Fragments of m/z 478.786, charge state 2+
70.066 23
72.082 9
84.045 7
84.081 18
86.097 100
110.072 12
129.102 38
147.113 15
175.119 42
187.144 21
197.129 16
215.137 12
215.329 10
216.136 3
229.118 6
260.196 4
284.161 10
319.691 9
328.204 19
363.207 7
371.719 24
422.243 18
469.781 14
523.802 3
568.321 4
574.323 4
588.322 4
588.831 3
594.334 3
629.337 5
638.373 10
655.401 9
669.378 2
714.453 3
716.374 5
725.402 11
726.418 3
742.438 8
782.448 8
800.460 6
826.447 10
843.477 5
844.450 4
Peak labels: 175.119 is y1, 655.401 is y5, 328.204 is y5 2+, 742.438 is y6, 371.719 is y6 2+, 843.477 is y7, 422.243 is y7 2+, 215.137 is b2, 782.448 is b7, 638.373 is y5-NH3, 319.691 is y5-NH3 2+, 725.402 is y6-NH3, 363.207 is y6-NH3 2+, 826.447 is y7-NH3, 197.129 is b2-H2O, 284.161 is b3-H2O, 187.144 is a2, 469.781 is p-H2O 2+, 70.066 is immonium P, 86.097 is immonium L/I
Suggested sequence: ITSPNIRR, 0.95
Mods: none | Chemical formula: C40H73N15O12 | Calculated monoisotopic mass: 955.5563 Da | Intensity explained: 69% | Bond coverage: 4 of 7 | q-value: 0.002 | Measured neutral mass: 955.557 Da | Order not fixed by the main ion series: P4-R7

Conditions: Material from Mus musculus was analysed. Sample conditions: material: nuclear extract; extract: GFP-trap immunoprecipitate. Protease: trypsin. Peptides were fragmented with HCD and the spectra were recorded on Q Exactive HF-X.